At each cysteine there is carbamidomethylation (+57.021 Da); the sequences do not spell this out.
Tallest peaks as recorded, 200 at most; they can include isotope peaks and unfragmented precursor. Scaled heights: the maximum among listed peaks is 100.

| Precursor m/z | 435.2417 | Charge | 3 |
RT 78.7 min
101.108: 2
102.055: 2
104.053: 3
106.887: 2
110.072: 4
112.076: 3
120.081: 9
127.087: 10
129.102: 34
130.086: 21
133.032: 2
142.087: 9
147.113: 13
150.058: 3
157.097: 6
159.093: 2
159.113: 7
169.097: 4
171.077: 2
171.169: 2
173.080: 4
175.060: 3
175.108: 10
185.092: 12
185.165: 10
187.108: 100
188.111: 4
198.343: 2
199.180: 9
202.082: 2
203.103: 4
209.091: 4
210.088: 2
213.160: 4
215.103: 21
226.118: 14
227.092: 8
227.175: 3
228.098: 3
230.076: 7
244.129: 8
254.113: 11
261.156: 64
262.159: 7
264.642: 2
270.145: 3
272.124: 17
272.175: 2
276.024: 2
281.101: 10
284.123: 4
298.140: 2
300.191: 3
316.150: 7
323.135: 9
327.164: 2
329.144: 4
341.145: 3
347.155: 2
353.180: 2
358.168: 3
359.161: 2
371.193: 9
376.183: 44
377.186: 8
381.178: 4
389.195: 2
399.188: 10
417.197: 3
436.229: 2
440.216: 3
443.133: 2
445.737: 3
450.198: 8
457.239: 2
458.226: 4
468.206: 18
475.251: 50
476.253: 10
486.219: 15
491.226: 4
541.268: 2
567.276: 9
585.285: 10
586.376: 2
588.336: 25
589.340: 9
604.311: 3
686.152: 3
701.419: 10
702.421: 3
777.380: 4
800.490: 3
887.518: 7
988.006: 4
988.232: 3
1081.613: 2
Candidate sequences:
- DVTTSVLIVN[Deamidated]NK [very likely]
Molecular formula: C56H98N14O21; Theoretical neutral mass: 1302.7031 Da; Intensity explained: 68%; Source protein: Glycine N-methyltransferase (GNMT, Q14749); Protein positions: 204-215; Protein's organism: Homo sapiens; Stretches of unproven order: D1-V2
Peak assignments:
187.108,a2
261.156,y2
475.251,y4
376.183,y3
129.102,y1-H2O
588.336,y5
130.086,y1-NH3
215.103,b2
486.219,b5-H2O
147.113,y1
185.092,int(TT-H2O)
585.285,b6-H2O
185.165,int(VL-CO)
399.188,b4-H2O
175.108,int(TT-CO)
701.419,y6
476.253,y4 isotope
589.340,y5 isotope
199.180,int(LI-CO)
244.129,y2-NH3
377.186,y3 isotope
262.159,y2 isotope
887.518,y8
230.076,int(N[Deamidated]N)
316.150,b3
329.144,int(VN[Deamidated]N)
203.103,int(TT)
213.160,int(VL)
458.226,y4-NH3
188.111,a2 isotope
300.191,int(SVL)
702.421,y6 isotope
227.175,int(LI)
417.197,b4
800.490,y7
457.239,y4-H2O
202.082,int(N[Deamidated]N-CO)
298.140,b3-H2O
101.108,imm K

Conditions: Material from Homo sapiens was analysed. The sample: method: Q Exactive, LC-MS/MS. The enzyme used for digestion was trypsin. Fragmented using HCD.